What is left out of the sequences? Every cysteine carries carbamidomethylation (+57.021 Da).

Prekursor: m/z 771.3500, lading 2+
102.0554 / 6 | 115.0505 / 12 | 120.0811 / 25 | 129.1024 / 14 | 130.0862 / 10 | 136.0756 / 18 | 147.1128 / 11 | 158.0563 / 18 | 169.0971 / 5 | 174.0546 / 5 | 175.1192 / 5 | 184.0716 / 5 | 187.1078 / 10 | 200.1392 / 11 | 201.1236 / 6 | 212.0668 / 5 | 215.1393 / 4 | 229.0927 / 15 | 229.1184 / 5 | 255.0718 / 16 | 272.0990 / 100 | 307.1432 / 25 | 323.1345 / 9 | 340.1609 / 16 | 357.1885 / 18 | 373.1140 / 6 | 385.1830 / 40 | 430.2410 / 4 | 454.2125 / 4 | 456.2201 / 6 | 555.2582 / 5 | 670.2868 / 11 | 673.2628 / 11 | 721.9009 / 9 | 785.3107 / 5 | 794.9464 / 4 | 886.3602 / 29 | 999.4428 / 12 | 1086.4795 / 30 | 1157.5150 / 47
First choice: (carb)-NNIASITDDTFCK (99%)
Modifications: carbamylation on the N-terminus
Molecular formula: C63H100N18O25S
Theoretical neutral mass: 1540.6828 Da
Precursor error: +1.7 ppm
Explained intensity: 73%
Cleavages seen: 12 of 12
Source protein: Mimecan (OGN, P20774)
Species: Homo sapiens
Measured neutral mass: 1540.685 Da
Fragment matches:
102.0554 / 6 <?> | 115.0505 / 12 <?> | 120.0811 / 25 <Imm-F> | 129.1024 / 14 <y1-H2O> | 130.0862 / 10 <y1-NH3> | 136.0756 / 18 <?> | 147.1128 / 11 <y1> | 158.0563 / 18 <b1> | 169.0971 / 5 <?> | 174.0546 / 5 <?> | 175.1192 / 5 <?> | 184.0716 / 5 <?> | 187.1078 / 10 <?> | 200.1392 / 11 <?> | 201.1236 / 6 <int SI> | 212.0668 / 5 <?> | 215.1393 / 4 <int IT> | 229.0927 / 15 <?> | 229.1184 / 5 <?> | 255.0718 / 16 <b2-NH3> | 272.0990 / 100 <b2> | 307.1432 / 25 <y2> | 323.1345 / 9 <?> | 340.1609 / 16 <?> | 357.1885 / 18 <a3> | 373.1140 / 6 <?> | 385.1830 / 40 <b3> | 430.2410 / 4 <?> | 454.2125 / 4 <y3> | 456.2201 / 6 <b4> | 555.2582 / 5 <y4> | 670.2868 / 11 <y5> | 673.2628 / 11 <?> | 721.9009 / 9 <?> | 785.3107 / 5 <y6> | 794.9464 / 4 <?> | 886.3602 / 29 <y7> | 999.4428 / 12 <y8> | 1086.4795 / 30 <y9> | 1157.5150 / 47 <y10>

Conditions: Source organism: Homo sapiens. Experimental condition: method: Q Exactive. Fragmentation by HCD.